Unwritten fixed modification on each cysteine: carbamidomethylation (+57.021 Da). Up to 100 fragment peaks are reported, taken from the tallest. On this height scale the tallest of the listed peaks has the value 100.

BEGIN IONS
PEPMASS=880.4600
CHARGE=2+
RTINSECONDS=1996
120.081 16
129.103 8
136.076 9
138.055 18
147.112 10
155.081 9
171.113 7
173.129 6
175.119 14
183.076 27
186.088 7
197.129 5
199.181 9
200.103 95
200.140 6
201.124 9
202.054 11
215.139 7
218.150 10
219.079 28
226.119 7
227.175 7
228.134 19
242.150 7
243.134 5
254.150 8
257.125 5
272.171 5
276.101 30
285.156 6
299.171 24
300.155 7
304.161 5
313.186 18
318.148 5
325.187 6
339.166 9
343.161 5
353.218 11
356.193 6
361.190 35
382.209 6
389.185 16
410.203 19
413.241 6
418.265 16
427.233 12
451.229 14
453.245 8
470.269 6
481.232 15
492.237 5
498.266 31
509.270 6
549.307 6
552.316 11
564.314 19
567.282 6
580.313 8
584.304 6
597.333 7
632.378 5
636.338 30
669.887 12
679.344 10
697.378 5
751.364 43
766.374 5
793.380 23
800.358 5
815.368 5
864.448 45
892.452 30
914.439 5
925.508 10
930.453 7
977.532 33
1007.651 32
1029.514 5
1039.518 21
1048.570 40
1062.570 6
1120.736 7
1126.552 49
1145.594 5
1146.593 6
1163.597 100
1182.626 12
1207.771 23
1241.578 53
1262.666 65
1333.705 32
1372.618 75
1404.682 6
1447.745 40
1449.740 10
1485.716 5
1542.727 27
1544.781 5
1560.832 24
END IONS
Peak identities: 147.112 y1+ +K; 218.150 y2+ +A; 418.265 y4+ +SL; 549.307 y5+ +M; 636.338 y6+ +S; 751.364 y7+ +D; 864.448 y8+ +I; 977.532 y9+ +L; 1048.570 y10+ +A; 1163.597 y11+ +D; 1262.666 y12+ +V; 1333.705 y13+ +A; 1447.745 y14+ +N; 1560.832 y15+ +L; 200.103 b2+ +AQ; 313.186 b3+ +L; 427.233 b4+ +N; 498.266 b5+ +A; 597.333 b6+ +V; 129.103 y1-H2O+; 200.140 y2-H2O+; 201.124 y2-NH3+; 1145.594 y11-H2O+; 183.076 b2-NH3+; 410.203 b4-NH3+; 580.313 b6-NH3+; 766.374 b8-NH3+; 470.269 a5+; 171.113 AV internal; 186.088 NA internal; 199.181 LI-CO internal; 219.079 SM internal; 227.175 LI internal; 228.134 LN internal; 242.150 QL internal; 285.156 NAV internal; 299.171 LNA internal; 300.155 DAL internal; 356.193 QLN internal; 413.241 DALI internal; 1146.593 y11-H2O+ iso1
Peptide call: AQLNAVDALIDSMSLAK (confidence 90%)
Modified residues: none
Molecular formula: C75H130N20O26S
Theoretical neutral mass: 1758.9186 Da
Intensity explained: 53%
Cleavages seen: 14 of 16
Residues whose order the peaks leave open: A1-Q2, S14-L15

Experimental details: The sample is from Homo sapiens. The sample: run type: fraction series; strain: HEK293; material: cells; fraction: 05. Ions fragmented via HCD.